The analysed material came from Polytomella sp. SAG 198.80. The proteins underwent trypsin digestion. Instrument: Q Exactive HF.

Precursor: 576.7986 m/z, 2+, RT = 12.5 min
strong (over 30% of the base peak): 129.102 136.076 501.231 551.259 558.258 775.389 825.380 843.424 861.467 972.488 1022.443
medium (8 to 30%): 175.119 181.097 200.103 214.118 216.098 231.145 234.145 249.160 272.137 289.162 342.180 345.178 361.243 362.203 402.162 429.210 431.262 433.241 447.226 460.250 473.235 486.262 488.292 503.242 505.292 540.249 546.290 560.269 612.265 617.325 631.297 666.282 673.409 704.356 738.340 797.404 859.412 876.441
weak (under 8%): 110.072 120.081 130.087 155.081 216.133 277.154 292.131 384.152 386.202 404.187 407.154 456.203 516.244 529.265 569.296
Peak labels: 431.262 y4 | 546.290 y5 | 617.325 y6 | 704.356 y7 | 775.389 y8 | 876.441 y9 | 277.154 b2 | 129.102 y1-H2O | 130.087 y1-NH3 | 529.265 y5-NH3 | 859.412 y9-NH3 | 249.160 a2 | 136.076 immonium Y
Hits:
  LYTASADGNLK (secure, 99%)
Mods: none
Formula: C50H81N13O18
Precursor mass error: +0.3 ppm
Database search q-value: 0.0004
From protein: Eukaryotic translation initiation factor 3 subunit I (PPAR00522_LOCUS12993, A0A7S0V0Y0)
Position in protein: 67-77
Observed mass: 1151.583 Da